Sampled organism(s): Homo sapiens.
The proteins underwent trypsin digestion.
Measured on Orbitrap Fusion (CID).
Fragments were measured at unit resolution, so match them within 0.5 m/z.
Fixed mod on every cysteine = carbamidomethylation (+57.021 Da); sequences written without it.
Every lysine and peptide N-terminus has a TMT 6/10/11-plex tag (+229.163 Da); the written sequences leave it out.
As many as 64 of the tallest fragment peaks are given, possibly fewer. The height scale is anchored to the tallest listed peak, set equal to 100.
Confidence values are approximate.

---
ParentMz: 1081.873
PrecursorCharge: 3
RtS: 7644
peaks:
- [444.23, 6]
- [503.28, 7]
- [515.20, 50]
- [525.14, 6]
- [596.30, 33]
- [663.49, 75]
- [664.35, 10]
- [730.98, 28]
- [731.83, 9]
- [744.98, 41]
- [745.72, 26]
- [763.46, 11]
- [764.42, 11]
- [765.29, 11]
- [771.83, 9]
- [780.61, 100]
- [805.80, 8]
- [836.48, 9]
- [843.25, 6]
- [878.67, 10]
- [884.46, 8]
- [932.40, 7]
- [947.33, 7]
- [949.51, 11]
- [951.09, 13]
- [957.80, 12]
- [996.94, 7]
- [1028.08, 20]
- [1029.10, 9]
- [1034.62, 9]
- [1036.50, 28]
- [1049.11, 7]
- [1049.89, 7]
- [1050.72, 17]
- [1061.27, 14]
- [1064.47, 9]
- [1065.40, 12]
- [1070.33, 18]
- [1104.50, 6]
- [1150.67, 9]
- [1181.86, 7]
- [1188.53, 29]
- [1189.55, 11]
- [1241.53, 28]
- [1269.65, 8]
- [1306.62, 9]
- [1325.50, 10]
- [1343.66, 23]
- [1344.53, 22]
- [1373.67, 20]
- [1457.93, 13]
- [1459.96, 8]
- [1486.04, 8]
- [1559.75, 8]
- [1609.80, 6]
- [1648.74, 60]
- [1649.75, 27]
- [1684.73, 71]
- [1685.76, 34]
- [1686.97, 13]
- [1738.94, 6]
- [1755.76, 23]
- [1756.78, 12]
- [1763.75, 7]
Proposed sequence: TYGLVPAAGEHYAPEDSSNSYYVVAVVR
Confidence: 90%
Modified residues: only the fixed ones
Molecular formula: C144[13C]4H220N35[15N]O46
Explained intensity: 48%
Bonds covered: 9 of 27
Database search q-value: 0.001
Observed mass: 3242.597 Da
Residues the ladder does not order: T1-V5, P6-A7, A8-E10, P14-D16, S17-V24, A25-V26, V27-R28
Ion assignments: 444.23 -> y4, 1343.66 -> y12, 1684.73 -> y15, 1755.76 -> y16, 878.67 -> y16^2+, 771.83 -> y21^3+, 1241.53 -> y23^2+, 763.46 -> b5, 1188.53 -> b10, 1325.50 -> b11, 663.49 -> b11^2+, 744.98 -> b12^2+, 1559.75 -> b13, 780.61 -> b13^2+, 1486.04 -> b26^2+, 525.14 -> y5-18, 884.46 -> b15-18^2+, 951.09 -> b16^2+ or y17-18^2+, 1189.55 -> b10 isotope, 1344.53 -> y12 isotope, 1685.76 -> y15 isotope, 1756.78 -> y16 isotope